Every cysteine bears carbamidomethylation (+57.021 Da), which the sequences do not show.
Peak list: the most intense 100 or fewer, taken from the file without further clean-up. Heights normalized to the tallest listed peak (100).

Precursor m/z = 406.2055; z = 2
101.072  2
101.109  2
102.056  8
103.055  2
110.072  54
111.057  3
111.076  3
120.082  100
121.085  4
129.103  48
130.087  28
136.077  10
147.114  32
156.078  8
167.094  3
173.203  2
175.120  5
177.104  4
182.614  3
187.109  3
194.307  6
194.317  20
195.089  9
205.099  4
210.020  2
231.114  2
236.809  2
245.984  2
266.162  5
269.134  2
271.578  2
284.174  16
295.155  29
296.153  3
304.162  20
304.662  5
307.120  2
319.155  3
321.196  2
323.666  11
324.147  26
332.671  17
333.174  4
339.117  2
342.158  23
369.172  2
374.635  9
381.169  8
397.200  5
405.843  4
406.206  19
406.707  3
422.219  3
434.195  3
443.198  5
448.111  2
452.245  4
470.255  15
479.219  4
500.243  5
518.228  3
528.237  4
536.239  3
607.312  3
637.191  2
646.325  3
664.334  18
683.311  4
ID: FGHWHK
Posterior probability: 98%
Mods: none
Formula: C40H50N12O7
Theoretical neutral mass: 810.3925 Da
Error: +4.8 ppm
Bonds covered: 5 of 5
From protein: Syntaxin-binding protein 2 (STXBP2, Q15833)
Ions assigned: Imm-K at 101.11 | Imm-H at 110.07 | Imm-H isotope at 111.08 | Imm-F at 120.08 | Imm-F isotope at 121.09 | y_1-H2O at 129.10 | y_1-NH3 at 130.09 | y_1 at 147.11 | int(GH-CO) at 167.09 | a_2 at 177.10 | int(GH) at 195.09 | b_2 at 205.10 | y_2-H2O at 266.16 | y_2 at 284.17 | y_4++ at 304.16 | y_4++ isotope at 304.66 | b_3-H2O at 324.15 | y_5++ at 332.67 | y_5++ isotope at 333.17 | b_3 at 342.16 | int(GHW) at 381.17 | p-H2O++ at 397.20 | p++ at 406.21 | p++ isotope at 406.71 | y_3-H2O at 452.25 | y_3 at 470.26 | a_4 at 500.24 | int(GHWH) at 518.23 | b_4 at 528.24 | y_4 at 607.31 | y_5 at 664.33

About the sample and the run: Sample from Homo sapiens. Protease: trypsin. The data were collected using HCD fragmentation.